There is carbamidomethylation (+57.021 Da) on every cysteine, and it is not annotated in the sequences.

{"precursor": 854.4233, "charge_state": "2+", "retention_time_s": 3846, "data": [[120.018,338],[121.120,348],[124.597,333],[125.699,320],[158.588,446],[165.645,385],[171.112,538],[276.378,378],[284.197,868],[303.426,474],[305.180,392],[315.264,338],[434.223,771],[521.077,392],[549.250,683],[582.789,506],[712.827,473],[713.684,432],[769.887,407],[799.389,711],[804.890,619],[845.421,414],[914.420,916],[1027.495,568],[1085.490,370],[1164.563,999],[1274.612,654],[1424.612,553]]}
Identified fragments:
* 305.180 = y3 +SAK
* 434.223 = y4 +E
* 549.250 = y5 +D
* 799.389 = y7 +HI
* 914.420 = y8 +D
* 1027.495 = y9 +L
* 1164.563 = y10 +H
* 582.789 = y10(2+)
* 712.827 = y12(2+) +ME
* 804.890 = y14(2+) +AI
* 171.112 = b2 +VA
* 284.197 = b3 +I
* 1274.612 = b11
* 845.421 = precursor-H2O(2+)
Likeliest peptide: VAIMEHLDHIDESAK
Chance of being right: 0.99
Error: +1.3 ppm
Backbone bonds with an ion: 10 of 14
Source protein: Shikimate dehydrogenase (NADP(+)) (aroE, A0ABM5LZ85)
Taxon: Bacillus atrophaeus

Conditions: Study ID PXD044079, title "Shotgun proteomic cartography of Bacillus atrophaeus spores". Species of origin: Bacillus atrophaeus ATCC 9372. Recorded for this sample: strain: ATCC 9372; material: spores; extract: SDS-PAGE single band, trypsin digest. The proteins had been digested by trypsin. Measured on Q Exactive HF.